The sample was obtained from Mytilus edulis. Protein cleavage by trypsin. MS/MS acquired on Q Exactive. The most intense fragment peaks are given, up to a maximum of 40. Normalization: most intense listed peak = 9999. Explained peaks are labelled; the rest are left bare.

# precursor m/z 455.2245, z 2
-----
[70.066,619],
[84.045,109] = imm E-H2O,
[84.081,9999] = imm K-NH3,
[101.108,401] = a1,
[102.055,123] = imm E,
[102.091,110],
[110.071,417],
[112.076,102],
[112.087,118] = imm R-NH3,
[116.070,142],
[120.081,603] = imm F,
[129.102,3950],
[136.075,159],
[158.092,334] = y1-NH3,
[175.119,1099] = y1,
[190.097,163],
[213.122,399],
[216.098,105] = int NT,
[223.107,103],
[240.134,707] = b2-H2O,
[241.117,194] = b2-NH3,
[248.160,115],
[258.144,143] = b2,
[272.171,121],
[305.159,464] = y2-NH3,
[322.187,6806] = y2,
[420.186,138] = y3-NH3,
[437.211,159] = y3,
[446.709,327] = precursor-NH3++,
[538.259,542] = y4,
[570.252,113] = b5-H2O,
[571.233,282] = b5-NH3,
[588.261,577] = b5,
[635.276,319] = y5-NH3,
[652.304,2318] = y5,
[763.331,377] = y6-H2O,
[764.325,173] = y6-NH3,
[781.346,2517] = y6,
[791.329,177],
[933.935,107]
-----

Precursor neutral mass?
Taking the proton mass 1.00728 off the m/z and then multiplying by 2 gives 908.434 Da.

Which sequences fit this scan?
KENTDFR - secure

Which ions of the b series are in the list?
b2 and b5.